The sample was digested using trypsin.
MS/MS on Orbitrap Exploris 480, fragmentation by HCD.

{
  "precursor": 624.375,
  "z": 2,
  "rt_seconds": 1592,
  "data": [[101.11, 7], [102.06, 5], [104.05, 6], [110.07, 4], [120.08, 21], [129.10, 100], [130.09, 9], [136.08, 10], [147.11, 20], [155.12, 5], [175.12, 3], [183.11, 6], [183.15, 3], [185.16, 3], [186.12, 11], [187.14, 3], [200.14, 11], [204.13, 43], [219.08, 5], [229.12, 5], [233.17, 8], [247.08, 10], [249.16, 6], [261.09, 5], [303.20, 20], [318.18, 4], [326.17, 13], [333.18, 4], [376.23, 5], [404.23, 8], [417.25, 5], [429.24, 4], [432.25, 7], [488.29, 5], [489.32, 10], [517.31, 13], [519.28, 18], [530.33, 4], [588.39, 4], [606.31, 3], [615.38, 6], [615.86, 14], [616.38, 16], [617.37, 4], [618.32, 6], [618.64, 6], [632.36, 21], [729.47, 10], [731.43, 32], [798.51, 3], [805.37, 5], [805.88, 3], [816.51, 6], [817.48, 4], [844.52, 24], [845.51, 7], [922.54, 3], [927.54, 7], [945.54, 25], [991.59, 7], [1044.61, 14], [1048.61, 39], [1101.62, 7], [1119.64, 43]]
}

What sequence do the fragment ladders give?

For precursor m/z 624.375 and charge 2+: neutral mass 1246.735 Da.

Beginning at water plus a proton (19.018), read the y ions from the C-terminus:
y1 147.11: +128.09 = K
y2 204.13: +57.02 = G
y3 303.20: +99.07 = V
y4 432.25: +129.05 = E
y5 519.28: +87.03 = S
y6 632.36: +113.08 = L/I
y7 731.43: +99.07 = V
y8 844.52: +113.09 = L/I
y9 991.59: +147.07 = F
y10 1048.61: +57.02 = G
y11 1119.64: +71.03 = A
From the last y ion up to MH+: 128.10 = K

From the N-terminus, the b series, with one proton (1.007) as its origin:
b2 200.14: +199.13 = perhaps A + K (order unknown)
b4 404.23: +204.09 = perhaps F + G (order unknown)
b5 517.31: +113.08 = L/I
b6 616.38: +99.07 = V
b7 729.47: +113.09 = L/I
b9 945.54: +216.07 = perhaps D + T, or E + S (order unknown)
b10 1044.61: +99.07 = V
b11 1101.62: +57.01 = G
Going from the last b ion to the whole peptide (MH+ minus water): 128.11 = K

The matching sequence is KAGFIVLSEVGK, which has a calculated mass of 1246.729 Da. Note that the steps do not separate L from I.

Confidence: 0.99
Interpreted peaks:
| m/z | ion |
|---|---|
| 129.10 | y1-H2O |
| 204.13 | y2 |
| 1119.64 | y11 |
| 1048.61 | y10 |
| 731.43 | y7 |
| 945.54 | b9 |
| 844.52 | y8 |
| 632.36 | y6 |
| 120.08 | imm F |
| 147.11 | y1 |
| 303.20 | y3 |
| 519.28 | y5 |
| 616.38 | b6 |
| 1044.61 | b10 |
| 615.86 | precursor-NH3²⁺ |
| 517.31 | b5 |
| 186.12 | y2-H2O |
| 200.14 | b2 |
| 729.47 | b7 |
| 489.32 | a5 |
| 130.09 | y1-NH3 |
| 404.23 | b4 |
| 991.59 | y9 |
| 1101.62 | b11 |
| 101.11 | a1 |
| 927.54 | b9-H2O |
| 432.25 | y4 |
| 183.11 | b2-NH3 |
| 102.06 | imm E |
| 417.25 | internal-GFIV |
| 376.23 | a4 |
| 229.12 | internal-EV |
| 429.24 | internal-VLSE |
| 588.39 | a6 |
| 318.18 | internal-GFI |